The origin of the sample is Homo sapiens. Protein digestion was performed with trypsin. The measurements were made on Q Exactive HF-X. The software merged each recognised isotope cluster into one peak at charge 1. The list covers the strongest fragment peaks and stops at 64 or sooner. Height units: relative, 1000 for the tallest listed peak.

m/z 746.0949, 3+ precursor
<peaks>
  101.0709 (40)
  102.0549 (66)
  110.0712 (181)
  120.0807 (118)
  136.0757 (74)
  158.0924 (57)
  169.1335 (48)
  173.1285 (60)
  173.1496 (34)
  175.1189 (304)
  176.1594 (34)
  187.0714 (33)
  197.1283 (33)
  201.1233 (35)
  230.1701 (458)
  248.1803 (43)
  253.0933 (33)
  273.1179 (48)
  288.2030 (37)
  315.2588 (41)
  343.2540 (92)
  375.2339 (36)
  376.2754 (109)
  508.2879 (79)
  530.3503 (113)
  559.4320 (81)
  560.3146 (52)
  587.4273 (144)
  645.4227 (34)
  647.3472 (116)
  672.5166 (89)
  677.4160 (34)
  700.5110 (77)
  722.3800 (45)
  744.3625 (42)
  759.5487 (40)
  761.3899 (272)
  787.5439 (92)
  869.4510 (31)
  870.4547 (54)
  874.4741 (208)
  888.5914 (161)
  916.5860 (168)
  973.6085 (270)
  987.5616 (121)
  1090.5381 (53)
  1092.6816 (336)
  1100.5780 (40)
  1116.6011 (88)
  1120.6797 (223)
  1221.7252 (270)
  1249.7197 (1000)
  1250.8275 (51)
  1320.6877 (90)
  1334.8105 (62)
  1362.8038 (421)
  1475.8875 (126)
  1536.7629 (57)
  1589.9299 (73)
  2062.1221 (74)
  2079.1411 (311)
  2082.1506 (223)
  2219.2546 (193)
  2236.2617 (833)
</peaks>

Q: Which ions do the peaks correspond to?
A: 175.1189 y1 +R | 288.2030 y2 +I | 375.2339 y3 +S | 560.3146 y5 +GQ | 647.3472 y6 +S | 761.3899 y7 +N | 874.4741 y8 +L | 987.5616 y9 +L | 1116.6011 y10 +E | 1320.6877 y12 +GF | 1536.7629 y14 +SE | 587.4273 b1 +[TMT6plex]-K[TMT6plex] | 700.5110 b2 +I | 787.5439 b3 +S | 916.5860 b4 +E | 973.6085 b5 +G | 1120.6797 b6 +F | 1249.7197 b7 +E | 1362.8038 b8 +L | 1475.8875 b9 +L | 1589.9299 b10 +N | 158.0924 y1-NH3 | 744.3625 y7-NH3 | 559.4320 a1 | 672.5166 a2 | 759.5487 a3 | 888.5914 a4 | 1092.6816 a6 | 1221.7252 a7 | 1334.8105 a8 | 2236.2617 precursor | 173.1285 int(IS-CO) | 187.0714 int(EG) | 201.1233 int(IS) | 273.1179 int(SGQ) | 101.0709 imm(Q) | 102.0549 imm(E) | 120.0807 imm(F) | 230.1701 cleaved tag

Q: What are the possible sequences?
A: [TMT6plex]-K[TMT6plex]ISEGFELLNSGQSIR [almost certain]

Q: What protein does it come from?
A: All-trans-retinol dehydrogenase [NAD(+)] ADH7 (ADH7, P40394), residues 366 to 381.

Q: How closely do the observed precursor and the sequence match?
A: m/z calculated: 746.0949. Resulting error: 0.0 ppm.

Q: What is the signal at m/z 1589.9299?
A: The ion observed at m/z 1589.9299 is b10. It represents the first 10 residues (KISEGFELLN), charge 1+.

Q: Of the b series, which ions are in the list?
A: b1, b2, b3, b4, b5, b6, b7, b8, b9 and b10.